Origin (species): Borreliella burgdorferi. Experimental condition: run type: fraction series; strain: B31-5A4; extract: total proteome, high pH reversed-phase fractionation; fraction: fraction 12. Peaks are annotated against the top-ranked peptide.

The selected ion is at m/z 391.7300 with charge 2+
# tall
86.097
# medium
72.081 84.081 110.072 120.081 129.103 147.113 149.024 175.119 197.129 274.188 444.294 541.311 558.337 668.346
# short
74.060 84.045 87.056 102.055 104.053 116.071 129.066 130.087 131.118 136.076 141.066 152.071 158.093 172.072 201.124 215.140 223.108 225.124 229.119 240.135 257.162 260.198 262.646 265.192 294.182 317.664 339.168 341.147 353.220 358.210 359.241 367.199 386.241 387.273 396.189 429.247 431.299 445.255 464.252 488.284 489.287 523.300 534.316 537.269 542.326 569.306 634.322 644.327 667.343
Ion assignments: 86.097 [imm L/I], 274.188 [y2], 197.129 [a2], 175.119 [y1], 72.081 [imm V], 541.311 [y5-NH3], 444.294 [y4], 558.337 [y5], 339.168 [b3], 396.189 [b4], 84.045 [a1], 87.056 [imm N], 257.162 [y2-NH3], 102.055 [imm E], 387.273 [y3], 225.124 [b2], 158.093 [y1-NH3], 172.072 [internal NG]
Sequence: [Glu->pyro-Glu]-ELNGLVR
Est. probability: 0.99
Mods: cyclisation to pyroglutamate on the N-terminus
Calculated mass: 781.4446 Da
Precursor mass error: +1.0 ppm
Neutral mass: 781.445 Da
Stretches of unproven order: E1-L2